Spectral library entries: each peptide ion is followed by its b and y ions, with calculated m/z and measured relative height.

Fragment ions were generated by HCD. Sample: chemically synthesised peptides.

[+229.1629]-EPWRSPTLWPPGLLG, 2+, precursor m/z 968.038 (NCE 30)
189.123; 2 <y(2)>
359.213; 23 <b(1)>
456.282; 7 <y(5)>
542.293; 1 <b(7)^2>
553.334; 100 <y(6)>
598.835; 6 <b(8)^2>
691.875; 22 <b(9)^2>
739.414; 5 <y(7)>
740.401; 25 <b(10)^2>
788.927; 3 <b(11)^2>
798.446; 2 <b(4)>
817.438; 16 <b(12)^2>
873.980; 25 <b(13)^2>
885.478; 2 <b(5)>
930.522; 15 <b(14)^2>
1083.578; 2 <b(7)>
1196.662; 11 <b(8)>
1382.742; 56 <b(9)>
1576.847; 10 <b(11)>

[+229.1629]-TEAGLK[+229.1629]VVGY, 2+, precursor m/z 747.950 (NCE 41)
182.081; 22 <y(1)>
331.218; 25 <b(1)>
460.260; 50 <b(2)>
529.834; 100 <b(6)^2>
531.298; 28 <b(3)>
579.368; 42 <b(7)^2>
588.319; 64 <b(4)>
628.903; 17 <b(8)^2>
657.413; 11 <b(9)^2>
701.403; 47 <b(5)>
794.497; 19 <y(5)>
907.581; 3 <y(6)>
964.603; 11 <y(7)>
1035.640; 11 <y(8)>
1164.683; 6 <y(9)>

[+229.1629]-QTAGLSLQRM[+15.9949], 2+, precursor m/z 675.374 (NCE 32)
166.053; 25 <y(1)>
358.229; 87 <b(1)>
459.276; 34 <b(2)>
530.314; 38 <b(3)>
587.335; 44 <b(4)>
592.851; 90 <b(9)^2>
700.419; 76 <b(5)>
787.451; 100 <b(6)>
820.435; 18 <y(7)>
891.472; 17 <y(8)>
900.535; 54 <b(7)>
992.519; 35 <y(9)>
1028.594; 49 <b(8)>

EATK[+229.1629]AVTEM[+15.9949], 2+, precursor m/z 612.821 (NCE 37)
166.053; 100 <y(1)>
201.087; 7 <b(2)>
295.096; 12 <y(2)>
330.200; 4 <b(4)^2>
365.718; 4 <b(5)^2>
396.144; 16 <y(3)>
659.393; 38 <b(4)>
730.430; 84 <b(5)>
829.498; 57 <b(6)>
930.546; 14 <b(7)>
1059.588; 10 <b(8)>